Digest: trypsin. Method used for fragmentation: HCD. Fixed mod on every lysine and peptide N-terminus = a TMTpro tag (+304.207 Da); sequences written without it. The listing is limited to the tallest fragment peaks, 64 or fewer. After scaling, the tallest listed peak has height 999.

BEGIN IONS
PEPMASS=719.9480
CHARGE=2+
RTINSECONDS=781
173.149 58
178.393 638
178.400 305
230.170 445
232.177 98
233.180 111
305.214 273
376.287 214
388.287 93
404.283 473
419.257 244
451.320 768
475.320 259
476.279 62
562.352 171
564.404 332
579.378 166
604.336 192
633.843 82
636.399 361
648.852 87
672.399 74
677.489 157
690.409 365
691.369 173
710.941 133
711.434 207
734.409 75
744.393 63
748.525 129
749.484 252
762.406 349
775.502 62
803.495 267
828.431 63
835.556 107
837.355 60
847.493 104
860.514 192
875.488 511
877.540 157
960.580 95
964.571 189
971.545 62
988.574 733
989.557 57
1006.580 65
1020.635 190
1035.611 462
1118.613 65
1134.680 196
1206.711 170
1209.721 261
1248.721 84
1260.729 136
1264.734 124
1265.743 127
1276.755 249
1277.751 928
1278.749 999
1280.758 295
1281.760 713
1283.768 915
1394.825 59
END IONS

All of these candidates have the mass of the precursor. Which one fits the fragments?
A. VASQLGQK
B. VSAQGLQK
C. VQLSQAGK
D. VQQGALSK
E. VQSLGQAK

A, that is, VASQLGQK.

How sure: 99%
Labelled peaks:
| m/z | ion |
|---|---|
| 305.214 | cleaved tag |
| 376.287 | a1 |
| 404.283 | b1 |
| 451.320 | y1 |
| 475.320 | b2 |
| 562.352 | b3 |
| 579.378 | y2 |
| 636.399 | y3 |
| 672.399 | b4-H2O |
| 690.409 | b4 |
| 710.941 | precursor-H2O^2+ |
| 711.434 | precursor-NH3^2+ |
| 749.484 | y4 |
| 775.502 | a5 |
| 803.495 | b5 |
| 860.514 | b6 |
| 877.540 | y5 |
| 960.580 | a7 |
| 964.571 | y6 |
| 971.545 | b7-NH3 |
| 988.574 | b7 |
| 1035.611 | y7 |